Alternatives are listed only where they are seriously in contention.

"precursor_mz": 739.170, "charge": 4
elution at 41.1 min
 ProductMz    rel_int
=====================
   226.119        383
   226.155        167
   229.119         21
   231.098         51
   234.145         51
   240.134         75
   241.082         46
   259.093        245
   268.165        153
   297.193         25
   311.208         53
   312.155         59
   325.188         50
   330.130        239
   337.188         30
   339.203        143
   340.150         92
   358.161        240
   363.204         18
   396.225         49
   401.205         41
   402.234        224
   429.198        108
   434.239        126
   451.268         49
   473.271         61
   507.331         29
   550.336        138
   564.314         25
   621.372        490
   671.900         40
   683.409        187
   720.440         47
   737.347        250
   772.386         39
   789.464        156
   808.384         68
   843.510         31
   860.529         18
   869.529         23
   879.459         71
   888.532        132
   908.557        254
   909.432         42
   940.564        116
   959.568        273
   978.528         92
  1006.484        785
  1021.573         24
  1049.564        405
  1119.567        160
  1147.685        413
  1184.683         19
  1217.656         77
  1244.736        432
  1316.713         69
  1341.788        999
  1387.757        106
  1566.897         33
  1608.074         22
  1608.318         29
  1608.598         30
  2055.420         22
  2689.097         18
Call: AEEVPKPQVAPAVAPQPPPAAPKPIAPASK, high, 99%
Mods: none
Elemental formula: C136H221N35O38
Share of listed intensity explained: 73%
Observed mass: 2952.651 Da
Residues whose order the peaks leave open: A1-E3, P5-Q8, P11-A12, P15-Q16, P19-A21, P22-K23, P24-I25, P27-A28, S29-K30
Interpreted peaks: int PQ = 226.12; int PK = 226.16; int EV = 229.12; int EE-CO = 231.10; y2 = 234.15; int APA = 240.13; int EE-H2O = 241.08; int EE = 259.09; int VAP = 268.17; int APK = 297.19; int PQV = 325.19; b3 = 330.13; int PPAA = 337.19; int VAPA = 339.20; int EEV-H2O = 340.15; int EEV = 358.16; int PPPA = 363.20; int PQVA = 396.23; a4 = 401.21; y4 = 402.23; b4 = 429.20; int PPPAA = 434.24; int PKPQ = 451.27; y5 = 473.27; int PKPIA = 507.33; int PKPQV = 550.34; int PQVAPA = 564.31; int PKPQVA = 621.37; y7 = 683.41; b8 = 879.46; y9 = 908.56; b9 = 978.53; a10 = 1021.57; b10 = 1049.56; y12 = 1147.69; b12 = 1217.66; y13 = 1244.74; b13 = 1316.71; y14 = 1341.79; b14 = 1387.76; y16 = 1566.90

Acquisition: The sample was obtained from Schistosoma mansoni. Cleavage enzyme: trypsin.